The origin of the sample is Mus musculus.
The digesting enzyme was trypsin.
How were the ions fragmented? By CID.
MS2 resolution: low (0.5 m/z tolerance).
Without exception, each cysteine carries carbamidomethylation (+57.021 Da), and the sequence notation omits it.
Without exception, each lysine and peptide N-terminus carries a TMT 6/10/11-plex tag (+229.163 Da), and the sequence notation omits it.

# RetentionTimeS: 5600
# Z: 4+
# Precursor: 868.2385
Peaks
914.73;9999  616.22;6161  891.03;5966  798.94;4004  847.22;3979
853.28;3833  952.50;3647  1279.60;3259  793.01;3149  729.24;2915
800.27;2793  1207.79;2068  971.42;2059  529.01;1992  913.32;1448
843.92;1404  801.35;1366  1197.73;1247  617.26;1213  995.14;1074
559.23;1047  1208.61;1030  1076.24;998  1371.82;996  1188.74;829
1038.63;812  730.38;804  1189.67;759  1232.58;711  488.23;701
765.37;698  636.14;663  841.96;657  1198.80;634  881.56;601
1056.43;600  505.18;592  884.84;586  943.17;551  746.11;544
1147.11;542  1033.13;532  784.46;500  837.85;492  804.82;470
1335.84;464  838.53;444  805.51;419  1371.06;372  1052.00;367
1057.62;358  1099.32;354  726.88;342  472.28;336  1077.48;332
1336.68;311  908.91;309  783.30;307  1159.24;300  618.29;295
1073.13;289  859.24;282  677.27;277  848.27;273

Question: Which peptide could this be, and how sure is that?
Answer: {"RPLSFLLPTVVRPAEGLCGTYLALGANGAAR": 0.99}

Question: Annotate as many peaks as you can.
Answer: b6++ (472.28); y5 (488.23); b7++ (529.01); y6 (559.23); y7 (616.22); y7 M+1 (617.26); b10++ (677.27); b11++ (726.88); y8 (729.24); y8 M+1 (730.38); b20+++ (798.94); y9 (800.27); y9 M+1 (801.35); y17++ (847.22); b21+++ or b13++ (853.28); b22+++ (891.03); y10 (913.32); b23+++ (914.73); b24+++ (952.50); b25+++ (971.42); b26+++ (995.14); b17++ (1038.63); b7 (1056.43); b7 M+1 (1057.62); y11 (1076.24); b19++ (1147.11); b20-H2O++ (1188.74); b20++ (1197.73); y24++ (1207.79); b21++ (1279.60); b23++ (1371.06)

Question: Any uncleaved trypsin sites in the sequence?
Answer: Missed sites: 0.

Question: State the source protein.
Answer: Glutathione hydrolase 7 (Ggt7, Q99JP7), residues 538 to 568.

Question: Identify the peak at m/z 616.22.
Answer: The signal at m/z 616.22 corresponds to y7, namely the last 7 residues (GANGAAR), charge 1+.

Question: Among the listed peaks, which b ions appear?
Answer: b6, b7, b10, b11, b17, b19, b20, b21, b22, b23, b24, b25 and b26.